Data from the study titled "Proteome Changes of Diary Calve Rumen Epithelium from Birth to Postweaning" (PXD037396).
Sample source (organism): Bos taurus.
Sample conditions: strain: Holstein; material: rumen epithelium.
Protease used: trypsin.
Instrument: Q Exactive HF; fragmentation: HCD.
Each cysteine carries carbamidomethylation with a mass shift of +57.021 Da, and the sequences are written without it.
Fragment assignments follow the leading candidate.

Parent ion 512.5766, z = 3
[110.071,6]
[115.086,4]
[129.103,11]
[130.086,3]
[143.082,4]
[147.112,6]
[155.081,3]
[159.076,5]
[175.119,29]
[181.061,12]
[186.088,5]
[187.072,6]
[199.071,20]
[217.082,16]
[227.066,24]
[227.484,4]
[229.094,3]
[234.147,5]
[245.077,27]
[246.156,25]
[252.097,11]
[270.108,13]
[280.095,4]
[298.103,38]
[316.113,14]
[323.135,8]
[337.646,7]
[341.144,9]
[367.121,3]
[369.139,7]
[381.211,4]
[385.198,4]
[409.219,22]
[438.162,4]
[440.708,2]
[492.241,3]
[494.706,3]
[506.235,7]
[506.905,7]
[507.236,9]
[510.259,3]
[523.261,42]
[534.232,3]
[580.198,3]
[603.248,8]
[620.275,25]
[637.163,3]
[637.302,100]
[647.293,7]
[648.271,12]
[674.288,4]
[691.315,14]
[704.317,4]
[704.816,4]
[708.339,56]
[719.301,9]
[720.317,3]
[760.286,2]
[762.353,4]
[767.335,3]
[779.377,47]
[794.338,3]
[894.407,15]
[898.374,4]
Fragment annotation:
147.112 y1
234.147 y2
381.211 y3
510.259 y4
385.198 y6^2
647.293 y10^2
704.317 y11^2
767.335 b6
898.374 b7
129.103 y1-18
130.086 y1-17
492.241 y4-18
440.708 y7-18^2
620.275 b5-18
506.905 p-17^3
110.071 H immonium
507.236 p-17^3 M+1
704.816 y11^2 M+1
Best hit: KNHEEEMKEFSK
Certainty: 0.90
Modifications: none
Chemical formula: C65H102N18O23S
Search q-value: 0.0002
From protein: IF rod domain-containing protein (KRT13, A0A3Q1LJB2)
Measured neutral mass: 1534.708 Da
Residues the ladder does not order: H3-E6
Apparently also in the isolation window: EDAANNYAR, 2+, precursor 512.23. Ions: y1 175.119, b2 245.077, y2 246.156, b3 316.113, y3 409.219, y4 523.261, y5 637.302, y7 779.377, y8 894.407